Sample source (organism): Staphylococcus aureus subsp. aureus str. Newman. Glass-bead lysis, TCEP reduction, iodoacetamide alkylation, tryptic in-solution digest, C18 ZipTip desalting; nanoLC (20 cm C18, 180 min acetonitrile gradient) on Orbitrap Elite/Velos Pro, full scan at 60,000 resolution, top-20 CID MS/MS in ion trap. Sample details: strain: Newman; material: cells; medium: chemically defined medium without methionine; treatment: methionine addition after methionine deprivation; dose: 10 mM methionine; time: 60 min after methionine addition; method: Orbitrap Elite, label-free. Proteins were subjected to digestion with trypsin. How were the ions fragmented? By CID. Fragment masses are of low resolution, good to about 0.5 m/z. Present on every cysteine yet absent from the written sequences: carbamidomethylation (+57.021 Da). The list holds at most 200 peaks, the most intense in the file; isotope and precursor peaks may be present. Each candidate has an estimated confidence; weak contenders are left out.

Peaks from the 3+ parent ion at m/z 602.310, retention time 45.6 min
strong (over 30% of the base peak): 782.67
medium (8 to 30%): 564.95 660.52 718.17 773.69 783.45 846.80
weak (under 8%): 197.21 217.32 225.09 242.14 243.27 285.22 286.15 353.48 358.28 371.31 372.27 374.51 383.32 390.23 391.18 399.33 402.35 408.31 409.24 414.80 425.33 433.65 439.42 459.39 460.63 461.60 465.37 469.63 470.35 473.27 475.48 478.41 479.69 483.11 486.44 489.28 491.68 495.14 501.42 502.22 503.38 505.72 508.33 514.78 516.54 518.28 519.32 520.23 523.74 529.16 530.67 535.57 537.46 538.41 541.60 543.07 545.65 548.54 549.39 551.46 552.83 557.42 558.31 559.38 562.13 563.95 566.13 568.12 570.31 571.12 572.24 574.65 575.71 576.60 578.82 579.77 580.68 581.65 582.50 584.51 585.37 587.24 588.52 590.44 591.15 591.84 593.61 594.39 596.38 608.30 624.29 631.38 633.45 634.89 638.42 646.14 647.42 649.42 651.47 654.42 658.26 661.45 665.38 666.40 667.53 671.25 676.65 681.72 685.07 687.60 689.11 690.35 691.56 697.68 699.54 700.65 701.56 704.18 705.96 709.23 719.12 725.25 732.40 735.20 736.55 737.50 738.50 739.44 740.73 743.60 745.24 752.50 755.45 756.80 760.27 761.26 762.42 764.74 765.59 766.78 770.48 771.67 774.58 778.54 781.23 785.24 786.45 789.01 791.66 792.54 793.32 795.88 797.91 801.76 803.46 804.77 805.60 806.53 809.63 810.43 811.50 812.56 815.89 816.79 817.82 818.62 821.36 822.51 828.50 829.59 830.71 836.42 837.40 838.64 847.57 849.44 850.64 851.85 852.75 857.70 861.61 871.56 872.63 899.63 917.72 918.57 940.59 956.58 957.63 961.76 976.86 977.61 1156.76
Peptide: LKEDYSLQYKENFK (very high)
Mods: none
Molecular formula: C83H125N19O26
Calculated monoisotopic mass: 1803.9043 Da
Matched intensity: 46%
Taxon: Staphylococcus aureus
Fragment assignments:
- b2, 242.14
- b4, 486.44
- y4, 537.46
- y4 isotope, 538.41
- y13^3, 564.95
- b9^2, 571.12
- y9^2, 578.82
- y10^2, 660.52
- y5, 665.38
- y5 isotope, 666.40
- y11^2, 718.17
- b6, 736.55
- b6 isotope, 737.50
- y12-H2O^2, 773.69
- y12^2, 782.67
- y6, 828.50
- y6 isotope, 829.59
- y13^2, 846.80